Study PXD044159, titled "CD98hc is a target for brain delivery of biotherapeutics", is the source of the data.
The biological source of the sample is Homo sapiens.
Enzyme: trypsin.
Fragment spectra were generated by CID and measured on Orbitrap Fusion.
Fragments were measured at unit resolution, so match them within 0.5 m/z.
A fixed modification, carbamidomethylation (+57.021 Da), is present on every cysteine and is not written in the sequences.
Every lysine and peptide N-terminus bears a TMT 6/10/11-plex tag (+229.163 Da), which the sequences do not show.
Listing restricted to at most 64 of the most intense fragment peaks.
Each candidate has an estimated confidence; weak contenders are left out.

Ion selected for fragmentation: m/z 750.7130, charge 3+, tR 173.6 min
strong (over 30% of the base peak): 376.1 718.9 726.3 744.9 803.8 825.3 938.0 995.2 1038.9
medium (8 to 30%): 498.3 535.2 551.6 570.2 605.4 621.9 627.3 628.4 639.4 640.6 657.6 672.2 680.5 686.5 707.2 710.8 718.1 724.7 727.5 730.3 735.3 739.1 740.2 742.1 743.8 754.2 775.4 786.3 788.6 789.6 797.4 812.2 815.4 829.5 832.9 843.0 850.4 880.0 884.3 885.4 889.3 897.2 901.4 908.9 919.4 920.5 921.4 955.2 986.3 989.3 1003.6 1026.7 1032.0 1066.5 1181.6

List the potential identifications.
IQVSMMFDGQSAVEVHSR, probability 99%

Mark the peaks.
b17^2+ (1038.9), y6 (726.3), parent-H2O^3+ (744.9), b16^2+ (995.2), y5 (627.3), y4 (498.3), y7 (797.4), b6 (919.4), y8 (884.3), b5 or y14-H2O^2+ (788.6), b7 (1066.5), b11^2+ (727.5), y8 iso1 (885.4), b8 (1181.6), y10^2+ (535.2), b4-H2O (639.4), b6 iso1 (920.5), y5 iso1 (628.4)

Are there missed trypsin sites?
No site was missed.

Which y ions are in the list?
y4, y5, y6, y7, y8 and y10.

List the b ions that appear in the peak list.
b6, b7, b8, b11, b16 and b17.